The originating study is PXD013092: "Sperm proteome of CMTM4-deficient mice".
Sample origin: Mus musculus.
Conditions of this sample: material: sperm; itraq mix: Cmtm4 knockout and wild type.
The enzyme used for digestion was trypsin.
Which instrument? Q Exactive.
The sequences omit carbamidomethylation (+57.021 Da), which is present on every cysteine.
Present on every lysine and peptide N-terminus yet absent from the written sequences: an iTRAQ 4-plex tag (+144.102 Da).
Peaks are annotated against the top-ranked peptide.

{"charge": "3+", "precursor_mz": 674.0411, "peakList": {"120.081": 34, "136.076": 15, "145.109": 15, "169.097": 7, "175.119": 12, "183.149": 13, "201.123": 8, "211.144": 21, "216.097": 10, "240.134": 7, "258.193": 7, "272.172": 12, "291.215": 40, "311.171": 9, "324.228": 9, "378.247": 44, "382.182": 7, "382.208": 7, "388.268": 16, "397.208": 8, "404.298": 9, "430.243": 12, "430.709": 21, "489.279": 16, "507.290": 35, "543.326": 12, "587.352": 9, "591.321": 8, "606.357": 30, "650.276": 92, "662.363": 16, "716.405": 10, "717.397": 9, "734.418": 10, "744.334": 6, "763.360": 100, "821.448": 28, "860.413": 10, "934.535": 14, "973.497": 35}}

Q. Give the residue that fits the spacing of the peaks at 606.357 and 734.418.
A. The spacing comes out at 128.061. That corresponds to glutamine (Q), residue mass 128.059.

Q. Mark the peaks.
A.
291.215	y1 +K
378.247	y2 +S
507.290	y3 +E
606.357	y4 +V
734.418	y5 +Q
821.448	y6 +S
934.535	y7 +L
650.276	b5
763.360	b6 +I
860.413	b7 +P
973.497	b8 +L
489.279	y3-H2O
716.405	y5-H2O
717.397	y5-NH3
183.149	internal-IP-CO
201.123	internal-LS
211.144	internal-IP
216.097	internal-SQ
324.228	internal-IPL
145.109	intact tag

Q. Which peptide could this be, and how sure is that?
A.
1) SDTSDIPLLLSQVESK, probability 0.99

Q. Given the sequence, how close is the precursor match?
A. +1.7 ppm, based on a calculated m/z of 674.0399.

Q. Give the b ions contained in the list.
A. b5, b6, b7 and b8.

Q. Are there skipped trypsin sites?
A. None were missed.

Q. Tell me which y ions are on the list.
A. y1, y2, y3, y4, y5, y6 and y7.